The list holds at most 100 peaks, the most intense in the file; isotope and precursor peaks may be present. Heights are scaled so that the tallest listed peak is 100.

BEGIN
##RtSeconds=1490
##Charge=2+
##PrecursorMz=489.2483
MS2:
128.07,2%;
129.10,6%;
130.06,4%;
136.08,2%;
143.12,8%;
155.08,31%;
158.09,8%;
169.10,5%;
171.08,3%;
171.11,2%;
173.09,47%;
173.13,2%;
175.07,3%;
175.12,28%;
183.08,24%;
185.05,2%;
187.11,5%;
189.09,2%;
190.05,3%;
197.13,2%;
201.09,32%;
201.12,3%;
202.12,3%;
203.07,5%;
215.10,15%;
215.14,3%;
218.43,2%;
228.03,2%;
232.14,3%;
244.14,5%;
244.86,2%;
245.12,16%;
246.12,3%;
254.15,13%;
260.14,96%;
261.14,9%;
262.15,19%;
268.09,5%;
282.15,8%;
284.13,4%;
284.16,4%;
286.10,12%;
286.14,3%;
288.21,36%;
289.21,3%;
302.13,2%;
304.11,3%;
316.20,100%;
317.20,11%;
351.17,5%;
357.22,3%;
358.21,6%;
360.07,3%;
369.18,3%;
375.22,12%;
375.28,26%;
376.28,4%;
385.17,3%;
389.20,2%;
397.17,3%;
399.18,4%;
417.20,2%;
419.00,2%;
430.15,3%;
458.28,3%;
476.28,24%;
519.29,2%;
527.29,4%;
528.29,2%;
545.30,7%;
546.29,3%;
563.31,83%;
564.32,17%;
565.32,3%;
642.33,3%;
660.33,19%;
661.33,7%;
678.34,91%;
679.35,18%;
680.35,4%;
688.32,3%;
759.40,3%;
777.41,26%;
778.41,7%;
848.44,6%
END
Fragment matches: int AV-CO = 143.12; y1-NH3 = 158.09; int ST-H2O = 171.08; int AV = 171.11; a2 = 173.09; int LS-CO = 173.13; int DS-CO = 175.07; y1 = 175.12; b2-H2O = 183.08; int DS-H2O = 185.05; int VD-CO = 187.11; int ST = 189.09; int TL-H2O = 197.13; b2 = 201.09; int LS = 201.12; int DS = 203.07; int VD = 215.10; int TL = 215.14; y2-H2O = 244.14; y2-NH3 = 245.12; y2 = 262.15; b3-H2O = 282.15; int VDS-H2O = 284.13; int DST-H2O = 286.10; int AVD = 286.14; int VDS = 302.13; int DST = 304.11; y3-H2O = 357.22; y3-NH3 = 358.21; y7++ = 389.20; b4-H2O = 397.17; int DSTL = 417.20; y4-H2O = 458.28; y4 = 476.28; y5-H2O = 545.30; y5 = 563.31; y5 13C = 564.32; y5 13C2 = 565.32; y6-H2O = 660.33; y6 = 678.34; y6 13C = 679.35; y6 13C2 = 680.35; y7-H2O = 759.40; y7 = 777.41; y7 13C = 778.41; y8 = 848.44
Putative IDs:
  EAVDSTLSR - near certain, 99%
Error: -0.5 ppm | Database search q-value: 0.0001 | From protein: Uncharacterized protein (NFIA_059970, A1DPC0) | Measured neutral mass: 976.482 Da | Termini: one end was not made by the enzyme | Stretches of unproven order: T6-L7

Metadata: Conditions of this sample: material: conidial surface peptides (trypsin shaving); medium: potato dextrose agar. The peptides come from proteins digested with trypsin. Instrument = Q Exactive HF.